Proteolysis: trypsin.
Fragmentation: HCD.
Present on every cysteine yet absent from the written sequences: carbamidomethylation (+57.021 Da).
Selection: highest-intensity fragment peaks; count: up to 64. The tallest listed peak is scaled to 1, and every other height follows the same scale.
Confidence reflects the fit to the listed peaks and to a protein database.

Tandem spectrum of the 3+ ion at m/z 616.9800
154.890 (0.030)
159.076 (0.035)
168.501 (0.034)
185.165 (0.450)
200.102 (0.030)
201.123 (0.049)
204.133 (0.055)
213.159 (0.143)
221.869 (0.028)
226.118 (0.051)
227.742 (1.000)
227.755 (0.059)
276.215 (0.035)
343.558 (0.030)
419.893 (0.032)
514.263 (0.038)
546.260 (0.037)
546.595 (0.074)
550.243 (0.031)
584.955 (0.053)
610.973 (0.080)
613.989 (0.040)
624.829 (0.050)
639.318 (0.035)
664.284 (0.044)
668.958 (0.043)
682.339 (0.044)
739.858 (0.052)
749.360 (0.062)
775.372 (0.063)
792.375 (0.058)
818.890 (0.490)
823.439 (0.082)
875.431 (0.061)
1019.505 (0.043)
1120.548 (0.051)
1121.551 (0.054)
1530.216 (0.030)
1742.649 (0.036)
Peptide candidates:
1. VLSADDKTNIKNCWGK (99%)
Modifications: only the fixed ones; Molecular formula: C79H129N23O26S; Precursor mass error: -1.0 ppm; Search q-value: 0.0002; Measured neutral mass: 1847.918 Da
Assignments:
818.89	y14++
185.17	a2
213.16	b2
610.97	prec-H2O+++
775.37	y13++
875.43	y15++
792.38	y6
204.13	y2
1121.55	y9 isotope
739.86	y12++
1120.55	y9
624.83	y10++
201.12	int LS
682.34	y11++
664.28	y5
1019.51	y8
546.26	y14+++
159.08	int SA
550.24	y4